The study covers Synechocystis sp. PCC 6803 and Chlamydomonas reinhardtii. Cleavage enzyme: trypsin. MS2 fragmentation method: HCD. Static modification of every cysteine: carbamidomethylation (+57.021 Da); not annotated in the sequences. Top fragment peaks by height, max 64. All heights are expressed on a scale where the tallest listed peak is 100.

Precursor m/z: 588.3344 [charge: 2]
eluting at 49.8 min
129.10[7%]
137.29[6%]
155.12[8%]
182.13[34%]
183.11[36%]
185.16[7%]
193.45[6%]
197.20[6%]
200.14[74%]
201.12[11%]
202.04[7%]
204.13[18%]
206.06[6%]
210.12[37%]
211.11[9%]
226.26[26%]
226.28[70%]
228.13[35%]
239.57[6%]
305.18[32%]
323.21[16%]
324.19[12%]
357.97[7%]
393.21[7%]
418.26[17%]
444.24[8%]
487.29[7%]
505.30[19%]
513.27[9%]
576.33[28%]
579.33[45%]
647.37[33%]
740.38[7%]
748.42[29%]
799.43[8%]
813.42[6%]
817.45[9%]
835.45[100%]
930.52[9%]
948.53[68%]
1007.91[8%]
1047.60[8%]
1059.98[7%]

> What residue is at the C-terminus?
Lysine (K)

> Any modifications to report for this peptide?
No modifications to list.

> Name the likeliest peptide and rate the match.
1. QVISTAASLTGK (99%)

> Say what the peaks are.
y1-H2O+ 129.10
internal IS-H2O 183.11
a2+ 200.14
internal IS 201.12
y2+ 204.13
b2-H2O+ 210.12
b2-NH3+ 211.11
b2+ 228.13
y3+ 305.18
b3-H2O+ 323.21
y7++ 324.19
y4+ 418.26
y5-H2O+ 487.29
y5+ 505.30
y6+ 576.33
p-H2O++ 579.33
y7+ 647.37
y8+ 748.42
y9+ 835.45
y10-H2O+ 930.52
y10+ 948.53
y11+ 1047.60

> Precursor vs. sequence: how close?
The deviation from the calculated m/z of 588.3352 is -1.3 ppm.

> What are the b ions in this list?
b2.

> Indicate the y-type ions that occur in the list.
y2, y3, y4, y5, y6, y7, y8, y9, y10 and y11.